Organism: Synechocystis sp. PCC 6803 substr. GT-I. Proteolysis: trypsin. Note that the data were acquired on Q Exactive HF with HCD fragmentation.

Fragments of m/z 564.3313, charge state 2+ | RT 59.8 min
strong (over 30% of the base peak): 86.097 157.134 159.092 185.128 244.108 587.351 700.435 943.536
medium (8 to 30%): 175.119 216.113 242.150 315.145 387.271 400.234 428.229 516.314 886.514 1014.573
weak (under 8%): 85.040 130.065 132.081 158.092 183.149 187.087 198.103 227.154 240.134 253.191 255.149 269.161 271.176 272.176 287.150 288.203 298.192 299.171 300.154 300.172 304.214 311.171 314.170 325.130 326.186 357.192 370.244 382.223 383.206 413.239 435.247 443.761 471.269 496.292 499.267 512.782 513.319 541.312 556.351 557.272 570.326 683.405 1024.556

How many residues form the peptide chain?
Peptide length = 10 residues.

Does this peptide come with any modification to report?
No, none to report.

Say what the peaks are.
{"86.097": "imm L/I", "700.435": "y6", "587.351": "y5", "943.536": "y8", "157.134": "a2", "185.128": "b2", "159.092": "imm W", "244.108": "internal-GW", "400.234": "a4", "216.113": "internal-GW-28", "1014.573": "y9", "516.314": "y4", "242.150": "b3", "175.119": "y1", "428.229": "b4", "315.145": "internal-AGW", "387.271": "y3", "886.514": "y7", "357.192": "internal-GWL", "288.203": "y2", "272.176": "internal-WL-28", "271.176": "y2-17", "513.319": "a5", "541.312": "b5", "413.239": "internal-LAEV", "435.247": "y7-17(2+)", "300.172": "internal-WL", "300.154": "internal-AEV", "314.170": "internal-LAE", "443.761": "y7(2+)", "370.244": "y3-17", "683.405": "y6-17", "158.092": "y1-17", "570.326": "y5-17"}

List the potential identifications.
LAGWLAEVLR
Estimated probability: 99%
Not ruled out: n/a

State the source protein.
Adenylosuccinate lyase (purB, P74384), residues 154 to 163.

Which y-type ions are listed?
y1, y2, y3, y4, y5, y6, y7, y8 and y9.

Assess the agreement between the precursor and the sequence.
The calculated value is m/z 564.3322, and the resulting error is -1.6 ppm.

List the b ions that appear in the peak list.
b2, b3, b4 and b5.